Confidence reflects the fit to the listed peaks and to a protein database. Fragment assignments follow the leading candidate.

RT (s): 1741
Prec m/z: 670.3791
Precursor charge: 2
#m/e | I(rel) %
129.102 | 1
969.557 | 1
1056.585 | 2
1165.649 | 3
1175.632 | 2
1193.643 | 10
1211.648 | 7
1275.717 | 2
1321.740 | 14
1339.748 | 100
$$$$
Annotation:
969.56  b8
1056.59  b9
1193.64  b10
129.10  y1-18
1165.65  y10-18
1175.63  b10-18
1339.75  parent
Proposed sequence: RTLMPEKLSHK (prob. 0.90)
Precursor mass error: -0.4 ppm | Share of listed intensity explained: 84%

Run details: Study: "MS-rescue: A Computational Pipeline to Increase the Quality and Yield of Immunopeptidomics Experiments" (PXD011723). Taxon: Homo sapiens. The experiment did not involve protease digestion of the sample. Spectra from Orbitrap Fusion Lumos.